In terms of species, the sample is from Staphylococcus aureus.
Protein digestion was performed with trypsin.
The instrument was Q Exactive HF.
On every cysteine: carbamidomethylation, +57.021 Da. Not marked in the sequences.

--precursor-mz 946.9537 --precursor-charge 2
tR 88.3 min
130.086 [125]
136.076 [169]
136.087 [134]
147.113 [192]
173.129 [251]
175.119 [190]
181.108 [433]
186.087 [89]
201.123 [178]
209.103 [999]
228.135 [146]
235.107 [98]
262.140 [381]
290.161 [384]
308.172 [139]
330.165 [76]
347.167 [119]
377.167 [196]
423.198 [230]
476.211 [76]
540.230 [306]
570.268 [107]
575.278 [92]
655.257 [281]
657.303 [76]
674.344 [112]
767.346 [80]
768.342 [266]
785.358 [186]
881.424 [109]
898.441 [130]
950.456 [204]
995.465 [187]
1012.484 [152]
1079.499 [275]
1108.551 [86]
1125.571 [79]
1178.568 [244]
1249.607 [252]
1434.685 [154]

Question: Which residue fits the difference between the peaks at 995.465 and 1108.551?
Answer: It works out to 113.086, which fits leucine or isoleucine (L/I) (residue mass 113.084).

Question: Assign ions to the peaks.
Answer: [(147.113, "y1"), (262.140, "y2"), (377.167, "y3"), (540.230, "y4"), (655.257, "y5"), (768.342, "y6"), (881.424, "y7"), (995.465, "y8"), (1108.551, "y9"), (209.103, "b2"), (308.172, "b3"), (423.198, "b4"), (570.268, "b5"), (657.303, "b6"), (785.358, "b7"), (898.441, "b8"), (1012.484, "b9"), (1125.571, "b10"), (130.086, "y1-NH3"), (290.161, "b3-H2O"), (767.346, "b7-H2O"), (181.108, "a2"), (228.135, "internal-IN"), (235.107, "internal-FS"), (136.076, "immonium Y")]

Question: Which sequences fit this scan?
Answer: HAVDFSQINILDYDDK (confident, 99%)

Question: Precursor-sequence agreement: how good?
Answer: Taking 946.9549 as the calculated m/z, the error equals -1.2 ppm.